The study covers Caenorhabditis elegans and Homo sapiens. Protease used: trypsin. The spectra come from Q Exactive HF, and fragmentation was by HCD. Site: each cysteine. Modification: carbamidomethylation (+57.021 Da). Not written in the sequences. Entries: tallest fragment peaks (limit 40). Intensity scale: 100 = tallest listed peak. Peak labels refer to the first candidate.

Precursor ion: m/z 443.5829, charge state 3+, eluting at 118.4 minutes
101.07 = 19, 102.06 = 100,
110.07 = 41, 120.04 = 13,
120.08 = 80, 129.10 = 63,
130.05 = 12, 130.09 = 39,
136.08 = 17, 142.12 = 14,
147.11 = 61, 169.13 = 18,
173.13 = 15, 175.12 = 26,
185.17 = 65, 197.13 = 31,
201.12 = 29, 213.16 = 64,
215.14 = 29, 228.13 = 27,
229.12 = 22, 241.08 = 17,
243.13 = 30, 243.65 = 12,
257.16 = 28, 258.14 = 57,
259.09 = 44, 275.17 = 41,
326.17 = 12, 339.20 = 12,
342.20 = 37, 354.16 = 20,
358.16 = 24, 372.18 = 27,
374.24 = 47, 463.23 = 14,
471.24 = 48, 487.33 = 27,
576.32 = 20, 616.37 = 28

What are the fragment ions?
| m/z | ion |
|---|---|
| 147.11 | y1 +K |
| 275.17 | y2 +Q |
| 374.24 | y3 +V |
| 487.33 | y4 +I |
| 616.37 | y5 +E |
| 213.16 | b2 +IV |
| 342.20 | b3 +E |
| 471.24 | b4 +E |
| 129.10 | y1-H2O |
| 130.09 | y1-NH3 |
| 257.16 | y2-H2O |
| 258.14 | y2-NH3 |
| 185.17 | a2 |
| 354.16 | EEI-H2O internal |
| 358.16 | VEE internal |
| 372.18 | EEI internal |
| 101.07 | imm(Q) |
| 102.06 | imm(E) |

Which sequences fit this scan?
IVEEIEEIVQK
Est. probability: 99%

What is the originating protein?
Kettin homolog (ketn-1, V6CLP5, Caenorhabditis elegans), residues 2906 to 2916.